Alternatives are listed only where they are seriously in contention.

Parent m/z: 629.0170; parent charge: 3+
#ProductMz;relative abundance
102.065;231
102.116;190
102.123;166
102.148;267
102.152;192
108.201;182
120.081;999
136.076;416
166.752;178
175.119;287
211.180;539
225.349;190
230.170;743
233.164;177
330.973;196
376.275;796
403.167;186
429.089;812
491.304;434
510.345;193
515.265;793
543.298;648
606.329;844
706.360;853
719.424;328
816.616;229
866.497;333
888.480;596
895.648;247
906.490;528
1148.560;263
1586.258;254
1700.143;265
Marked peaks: {"376.275": "y1 +K[TMT6plex]", "491.304": "y2 +D", "606.329": "y3 +D", "719.424": "y4 +I", "866.497": "y5 +F", "543.298": "b3 +[TMT6plex]-SPE", "706.360": "b4 +Y", "906.490": "b6 +LS", "888.480": "b6-H2O", "120.081": "imm(F)", "136.076": "imm(Y)", "230.170": "cleaved tag"}
Peptide call: [TMT6plex]-SPEYLSLFIDDK[TMT6plex]
Conf.: very strong
PTMs: a TMT 6/10/11-plex tag on the N-terminus and a TMT 6/10/11-plex tag on K12
Molecular formula: C82[13C]8H139N15[15N]2O26
Mass error: +0.3 ppm
Backbone bonds with an ion: 8 of 11
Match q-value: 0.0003
From protein: Cullin-3 (Cul3, B5DF89)
Order not fixed by the main ion series: S1-E3, L5-S6

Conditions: Taxonomy: Rattus norvegicus. Recorded for this sample: strain: INS-1E; material: cell lysate; medium: Krebs-Ringer bicarbonate HEPES buffer; multiplexed conditions: high glucose 16.7 mM and low glucose 2.5 mM at 5, 30 and 60 min. Protease used: trypsin. These spectra were measured on LTQ Orbitrap Elite.